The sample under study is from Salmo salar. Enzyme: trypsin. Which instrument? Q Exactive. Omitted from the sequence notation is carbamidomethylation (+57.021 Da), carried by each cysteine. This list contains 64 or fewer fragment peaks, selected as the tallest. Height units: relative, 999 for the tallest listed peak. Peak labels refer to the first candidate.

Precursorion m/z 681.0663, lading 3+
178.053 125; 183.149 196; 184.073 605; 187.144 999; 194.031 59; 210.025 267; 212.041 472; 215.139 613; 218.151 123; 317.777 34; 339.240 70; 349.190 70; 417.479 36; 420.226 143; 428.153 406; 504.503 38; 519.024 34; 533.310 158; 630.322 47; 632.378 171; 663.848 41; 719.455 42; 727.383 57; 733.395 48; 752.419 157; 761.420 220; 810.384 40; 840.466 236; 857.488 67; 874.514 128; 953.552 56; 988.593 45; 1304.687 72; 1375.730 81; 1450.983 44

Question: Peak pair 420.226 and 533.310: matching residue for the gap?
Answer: Observed 113.084, residue mass 113.084, matched to leucine or isoleucine (L/I).

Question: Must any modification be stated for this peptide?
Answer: No, none to report.

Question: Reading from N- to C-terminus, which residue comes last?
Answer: Lysine, symbol K.

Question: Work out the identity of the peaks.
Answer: y2 +AK = 218.151 | y3 +M = 349.190 | y4 +A = 420.226 | y5 +L = 533.310 | y6 +V = 632.378 | y7 +E = 761.420 | y8 +L = 874.514 | y12 = 1304.687 | y13 +A = 1375.730 | y14++ +K = 752.419 | y16++ +PL = 857.488 | b2 +TI = 215.139 | a2 = 187.144 | int. PLK = 339.240

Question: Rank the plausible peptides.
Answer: {"TIIPLKAGEMLLEVLAMAK": "99%"}

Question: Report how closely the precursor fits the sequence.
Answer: The deviation from the calculated m/z of 681.0648 is +2.1 ppm.

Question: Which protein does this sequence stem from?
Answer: Venom factor isoform X1 (LOC106592053, A0ABM3DZ83), residues 1001 to 1019.

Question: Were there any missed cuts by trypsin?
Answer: The count is 1, after K6.